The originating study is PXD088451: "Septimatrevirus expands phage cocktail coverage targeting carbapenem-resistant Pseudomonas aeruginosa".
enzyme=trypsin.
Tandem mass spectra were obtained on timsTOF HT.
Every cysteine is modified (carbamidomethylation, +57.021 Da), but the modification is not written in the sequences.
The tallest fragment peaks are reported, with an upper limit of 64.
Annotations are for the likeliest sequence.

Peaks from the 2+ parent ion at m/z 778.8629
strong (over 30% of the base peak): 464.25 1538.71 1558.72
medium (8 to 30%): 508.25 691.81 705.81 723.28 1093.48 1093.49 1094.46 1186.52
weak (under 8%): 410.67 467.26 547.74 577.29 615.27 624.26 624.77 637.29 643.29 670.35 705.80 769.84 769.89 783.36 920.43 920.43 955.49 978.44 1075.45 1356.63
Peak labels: {"y4": 464.25, "y7 +FGD": 783.36, "y8 +H": 920.43, "y10 +HE": 1186.52, "y11^2 +V": 643.29, "y12 +A": 1356.63, "b5": 508.25, "b6 +E": 637.29, "b9 +HFG": 978.44, "b10 +D": 1093.48, "b12^2 +PG": 624.26, "b13^2 +Y": 705.81, "b10-H2O": 1075.45, "b12-H2O^2": 615.27}
Sequence: EAAVHEHFGDPGYK [0.99]
Molecular formula: C70H97N19O22
Calculated monoisotopic mass: 1555.7056 Da
Precursor error: +3.7 ppm
Share of listed intensity explained: 43%
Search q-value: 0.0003
Residues whose order the peaks leave open: E1-A2, F8-G9, P11-G12